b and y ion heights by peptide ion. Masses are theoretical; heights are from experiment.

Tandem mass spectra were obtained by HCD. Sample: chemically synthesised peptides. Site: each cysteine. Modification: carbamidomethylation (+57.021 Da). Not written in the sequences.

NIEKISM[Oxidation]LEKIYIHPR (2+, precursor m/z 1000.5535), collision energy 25
272.172;100.00 y2+
685.378;96.14 y5+
685.388;96.14 b6+
409.231;72.56 y3+
886.990;57.32 y14++
598.356;54.64 b5+
822.469;48.27 y13++
1402.751;45.14 y11+
926.557;38.94 y7+
522.315;31.69 y4+
357.177;28.91 b3+
485.272;21.85 b4+

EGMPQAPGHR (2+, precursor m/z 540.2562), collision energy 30
381.704;100.00 y7++
762.401;59.03 y7+
466.252;38.38 y4+
537.289;24.04 y5+
187.071;17.66 b2+
665.348;10.41 y6+
447.224;7.34 y8++
175.119;5.48 y1+
318.112;4.27 b3+
614.260;2.43 b6+
475.735;2.15 y9++
369.199;1.91 y3+
312.178;0.93 y2+
905.393;0.76 b9+

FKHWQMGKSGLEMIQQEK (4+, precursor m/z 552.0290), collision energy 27
532.273;100.00 y4+
780.876;87.79 b13++
715.356;83.84 b12++
645.357;75.15 y5+
776.397;46.36 y6+
477.240;40.72 b12+++
650.835;30.22 b11++
739.871;27.71 y13++
147.113;26.83 y1+
520.920;24.45 b13+++
727.367;23.79 b5+
837.418;23.77 b14++
404.214;11.47 y3+
323.182;11.40 y5++
674.350;10.81 y12++
388.702;10.03 y6++
858.408;9.19 b6+
599.309;8.79 b4+
905.440;8.03 y7+
413.230;6.98 b3+
434.225;5.77 b11+++
276.171;5.01 b2+

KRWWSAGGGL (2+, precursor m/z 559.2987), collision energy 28
493.751;100.00 b9++
815.431;90.58 b6+
132.102;89.94 y1+
189.123;83.59 y2+
929.474;76.03 b8+
986.495;71.29 b9+
657.362;66.21 b4+
872.453;60.74 b7+
303.166;45.39 y4+
465.241;42.75 b8++
461.235;41.33 y6+
744.394;32.30 b5+
989.495;31.42 y9+
436.730;28.27 b7++
246.145;26.17 y3+
285.203;21.37 b2+
374.203;19.13 y5+
408.219;12.71 b6++